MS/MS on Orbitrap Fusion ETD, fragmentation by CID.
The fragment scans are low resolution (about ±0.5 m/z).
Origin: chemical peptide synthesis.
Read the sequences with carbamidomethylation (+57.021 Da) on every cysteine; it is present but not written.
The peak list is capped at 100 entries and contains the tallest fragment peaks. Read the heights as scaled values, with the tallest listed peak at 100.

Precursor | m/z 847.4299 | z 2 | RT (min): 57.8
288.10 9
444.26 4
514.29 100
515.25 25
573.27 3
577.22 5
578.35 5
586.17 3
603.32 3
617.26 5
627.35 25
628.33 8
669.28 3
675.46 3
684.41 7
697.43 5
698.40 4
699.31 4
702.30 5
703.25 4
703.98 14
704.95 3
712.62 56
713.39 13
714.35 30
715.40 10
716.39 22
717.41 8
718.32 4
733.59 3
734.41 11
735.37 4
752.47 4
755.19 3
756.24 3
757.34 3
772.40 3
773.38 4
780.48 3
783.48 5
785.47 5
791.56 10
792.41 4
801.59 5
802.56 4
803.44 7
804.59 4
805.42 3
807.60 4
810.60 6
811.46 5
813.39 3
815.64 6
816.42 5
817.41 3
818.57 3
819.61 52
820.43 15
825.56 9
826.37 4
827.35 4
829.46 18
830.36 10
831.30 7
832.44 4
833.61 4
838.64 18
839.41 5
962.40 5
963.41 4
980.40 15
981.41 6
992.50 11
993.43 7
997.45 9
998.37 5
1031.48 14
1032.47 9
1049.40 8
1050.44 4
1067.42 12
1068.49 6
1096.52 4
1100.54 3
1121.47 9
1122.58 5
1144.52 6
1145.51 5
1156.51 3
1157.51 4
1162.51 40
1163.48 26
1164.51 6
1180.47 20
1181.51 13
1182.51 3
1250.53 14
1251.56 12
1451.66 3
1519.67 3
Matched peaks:
288.10  y2+
514.29  y4+
627.35  y5+
714.35  y6+
992.50  y8+
1121.47  y9+
1250.53  y10+
444.26  b5+
573.27  b6+
702.30  b7+
980.40  b9+
1067.42  b10+
1180.47  b11+
1519.67  b14+
697.43  y6-NH3+
962.40  b9-H2O+
1049.40  b10-H2O+
1162.51  b11-H2O+
838.64  precursor-H2O++
515.25  y4+ 13C
628.33  y5+ 13C
715.40  y6+ 13C
981.41  b9+ 13C
993.43  y8+ 13C
1050.44  b10-H2O+ 13C
1068.49  b10+ 13C
1122.58  y9+ 13C
1163.48  b11-H2O+ 13C
1181.51  b11+ 13C
1251.56  y10+ 13C
Likeliest peptide: GSLSVEEFMSLPELR
Confidence in the match: 99%
Could also be: none close
Modifications: none; Chemical formula: C74H120N18O25S; Error: +3.5 ppm; Bonds covered: 8 of 14